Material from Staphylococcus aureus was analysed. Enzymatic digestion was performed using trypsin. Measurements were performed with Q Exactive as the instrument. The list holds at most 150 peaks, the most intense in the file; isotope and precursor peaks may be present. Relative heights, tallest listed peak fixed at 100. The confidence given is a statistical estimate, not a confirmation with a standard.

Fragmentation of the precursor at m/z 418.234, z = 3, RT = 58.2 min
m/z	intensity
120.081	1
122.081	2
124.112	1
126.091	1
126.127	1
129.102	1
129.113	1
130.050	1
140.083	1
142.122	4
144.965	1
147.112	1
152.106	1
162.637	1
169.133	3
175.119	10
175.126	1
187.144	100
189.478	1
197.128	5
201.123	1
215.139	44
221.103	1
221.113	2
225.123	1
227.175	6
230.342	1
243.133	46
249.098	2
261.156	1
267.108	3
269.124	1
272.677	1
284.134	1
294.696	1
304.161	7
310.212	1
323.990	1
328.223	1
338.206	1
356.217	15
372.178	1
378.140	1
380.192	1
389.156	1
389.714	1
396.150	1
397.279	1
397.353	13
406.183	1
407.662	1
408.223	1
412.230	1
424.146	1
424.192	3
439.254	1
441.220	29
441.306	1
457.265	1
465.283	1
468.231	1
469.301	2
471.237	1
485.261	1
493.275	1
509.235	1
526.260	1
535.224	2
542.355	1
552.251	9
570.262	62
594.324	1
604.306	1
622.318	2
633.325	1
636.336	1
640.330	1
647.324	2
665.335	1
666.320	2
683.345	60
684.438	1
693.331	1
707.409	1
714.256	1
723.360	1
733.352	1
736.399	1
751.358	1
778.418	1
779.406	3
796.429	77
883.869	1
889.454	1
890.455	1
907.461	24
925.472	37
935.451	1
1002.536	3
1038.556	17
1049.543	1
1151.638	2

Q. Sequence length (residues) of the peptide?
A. Length: 10 residues.

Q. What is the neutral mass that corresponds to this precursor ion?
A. It is 1251.680 Da, since (m/z − 1.00728) × 3 gives that value.

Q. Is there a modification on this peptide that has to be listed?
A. No reportable modification.

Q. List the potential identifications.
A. TLLELIEHER (0.99)

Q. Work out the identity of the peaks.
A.
m/z 129.113: immonium R
m/z 175.119: y1
m/z 187.144: a2
m/z 197.128: b2-H2O
m/z 215.139: b2
m/z 221.113: y3(2+)
m/z 225.123: LE-H2O internal
m/z 227.175: LL internal
m/z 243.133: LE internal
m/z 249.098: EH-H2O internal
m/z 267.108: EH internal
m/z 304.161: y2
m/z 310.212: b3-H2O
m/z 328.223: b3
m/z 338.206: LLE-H2O internal
m/z 356.217: LLE internal
m/z 378.140: EHE-H2O internal
m/z 380.192: IEH internal
m/z 389.714: y6-H2O(2+)
m/z 396.150: EHE internal
m/z 412.230: precursor-H2O(3+)
m/z 424.192: y3-NH3
m/z 439.254: b4-H2O
m/z 441.220: y3
m/z 457.265: b4
m/z 469.301: LLEL internal
m/z 485.261: ELIE internal
m/z 493.275: LIEH internal
m/z 509.235: IEHE internal
m/z 552.251: y4-H2O
m/z 570.262: y4
m/z 665.335: y5-H2O
m/z 666.320: y5-NH3
m/z 683.345: y5
m/z 778.418: y6-H2O
m/z 779.406: y6-NH3
m/z 796.429: y6
m/z 907.461: y7-H2O
m/z 925.472: y7
m/z 1038.556: y8
m/z 1151.638: y9

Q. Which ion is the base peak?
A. It is a2 at m/z 187.144: the first 2 residues (TL), charge 1+, minus CO.

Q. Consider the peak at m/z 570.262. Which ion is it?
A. For m/z 570.262, the assignment is y4: the last 4 residues (EHER), charge 1+.

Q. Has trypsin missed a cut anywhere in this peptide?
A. Missed cleavages: none.

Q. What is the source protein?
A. D-lactate dehydrogenase (ldhD, P72357), residues 281 to 290; number of other genes with the same peptide: 4.